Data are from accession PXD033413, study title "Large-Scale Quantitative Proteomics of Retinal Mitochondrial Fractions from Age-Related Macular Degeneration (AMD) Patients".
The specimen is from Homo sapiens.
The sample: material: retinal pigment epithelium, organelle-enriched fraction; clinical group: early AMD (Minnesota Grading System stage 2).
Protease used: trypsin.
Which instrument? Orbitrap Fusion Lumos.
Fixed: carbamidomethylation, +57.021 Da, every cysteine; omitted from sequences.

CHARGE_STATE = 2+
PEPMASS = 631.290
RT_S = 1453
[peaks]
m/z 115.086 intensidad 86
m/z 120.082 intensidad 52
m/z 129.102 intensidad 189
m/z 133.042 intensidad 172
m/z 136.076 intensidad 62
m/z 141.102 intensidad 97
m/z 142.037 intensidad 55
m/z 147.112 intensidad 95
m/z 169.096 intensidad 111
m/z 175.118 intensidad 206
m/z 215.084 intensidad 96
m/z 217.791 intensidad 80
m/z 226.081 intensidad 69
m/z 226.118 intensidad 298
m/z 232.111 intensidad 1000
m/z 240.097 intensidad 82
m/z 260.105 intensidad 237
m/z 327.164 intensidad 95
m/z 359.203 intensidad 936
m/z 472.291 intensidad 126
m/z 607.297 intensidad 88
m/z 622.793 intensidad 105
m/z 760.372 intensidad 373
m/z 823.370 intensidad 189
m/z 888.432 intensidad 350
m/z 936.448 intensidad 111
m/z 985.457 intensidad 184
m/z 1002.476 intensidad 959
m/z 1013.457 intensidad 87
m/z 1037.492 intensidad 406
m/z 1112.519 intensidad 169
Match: CVNQQCIPSR, probability 99%
Modified residues: only the fixed ones | Share of listed intensity explained: 63% | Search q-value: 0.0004 | Residues the ladder does not order: C1-V2, Q5-C6, P8-S9
Peak identities: 133.042 a1; 175.118 y1; 232.111 a2; 260.105 b2; 359.203 y3; 472.291 y4; 760.372 y6; 888.432 y7; 985.457 y8-NH3; 1002.476 y8